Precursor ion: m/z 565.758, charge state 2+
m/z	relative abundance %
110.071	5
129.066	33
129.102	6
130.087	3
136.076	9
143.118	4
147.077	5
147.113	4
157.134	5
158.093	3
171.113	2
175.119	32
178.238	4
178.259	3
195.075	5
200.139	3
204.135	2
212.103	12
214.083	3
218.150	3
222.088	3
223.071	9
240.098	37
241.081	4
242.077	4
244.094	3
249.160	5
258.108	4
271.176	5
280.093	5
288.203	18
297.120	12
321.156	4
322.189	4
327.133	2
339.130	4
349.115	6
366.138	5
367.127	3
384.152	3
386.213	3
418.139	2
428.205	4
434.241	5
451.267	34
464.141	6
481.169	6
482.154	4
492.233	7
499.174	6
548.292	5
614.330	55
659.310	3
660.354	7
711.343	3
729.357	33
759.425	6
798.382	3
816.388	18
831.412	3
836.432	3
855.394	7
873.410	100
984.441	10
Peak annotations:
y1: 175.119
y2: 288.203
y3: 451.267
y4: 614.330
y5: 729.357
y6: 816.388
y7: 873.410
b2: 258.108
y1-NH3: 158.093
y2-NH3: 271.176
y3-NH3: 434.241
y5-H2O: 711.343
y6-H2O: 798.382
y7-H2O: 855.394
y7-H2O 2+: 428.205
y8-NH3: 984.441
y8-H2O 2+: 492.233
b2-H2O: 240.098
b2-NH3: 241.081
b3-H2O: 297.120
b4-H2O: 384.152
b5-H2O: 499.174
int(YY): 327.133
imm(Y): 136.076
Call: EQGSDYYIR
Posterior probability: 99%
Modifications: none
Chemical formula: C49H71N13O18
Calculated mass: 1129.5040 Da
Explained intensity: 67%
Backbone bonds with an ion: 7 of 8
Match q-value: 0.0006
Observed mass: 1129.501 Da
Order taken from the database: E1-Q2

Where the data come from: This one is from Moorella thermoacetica ATCC 39073. Peptides were produced with trypsin as the protease. Measured on Orbitrap Fusion Lumos (HCD).